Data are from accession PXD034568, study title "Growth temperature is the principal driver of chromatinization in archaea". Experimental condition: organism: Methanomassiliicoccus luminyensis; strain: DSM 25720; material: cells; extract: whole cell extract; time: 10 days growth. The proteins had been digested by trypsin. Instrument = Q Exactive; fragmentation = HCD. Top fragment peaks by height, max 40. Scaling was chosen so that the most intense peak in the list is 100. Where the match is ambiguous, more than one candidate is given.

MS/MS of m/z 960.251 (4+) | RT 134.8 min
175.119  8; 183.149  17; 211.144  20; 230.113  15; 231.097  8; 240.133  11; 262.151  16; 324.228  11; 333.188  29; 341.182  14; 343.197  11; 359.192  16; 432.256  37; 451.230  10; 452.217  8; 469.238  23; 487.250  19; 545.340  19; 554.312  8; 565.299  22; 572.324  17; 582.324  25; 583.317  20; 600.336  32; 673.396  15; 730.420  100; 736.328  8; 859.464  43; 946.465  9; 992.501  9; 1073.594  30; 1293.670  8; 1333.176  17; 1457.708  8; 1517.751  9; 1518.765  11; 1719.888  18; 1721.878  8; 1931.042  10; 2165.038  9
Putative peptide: GSITQIPILTM(ox)PGDDITHPIPDLTGYITEGQIVASR with an M+2 precursor, probability 90%
Modifications: oxidation on M11
Chemical formula: C169H275N43O56S
Calculated monoisotopic mass: 3834.9714 Da
Bond coverage: 15 of 35
Observed mass: 3836.975 Da (M+2 peak)
Residues whose order the peaks leave open: G1-T4, P7-M11, P12-I20, P21-T24, G25-Y26, I27-T28
Ions assigned:
mz,ion
175.119,y1 +R
262.151,y2 +S
333.188,y3 +A
432.256,y4 +V
545.340,y5 +I
673.396,y6 +Q
730.420,y7 +G
859.464,y8 +E
1073.594,y10 +IT
1293.670,y12 +GY
1719.888,y16
1333.176,y25^2+
359.192,b4
487.250,b5 +Q
600.336,b6 +I
240.133,b3-18
341.182,b4-18
469.238,b5-18
582.324,b6-18
183.149,int. IP-28
211.144,int. IP
230.113,int. TQ
231.097,int. TE
324.228,int. IPI
343.197,int. ITQ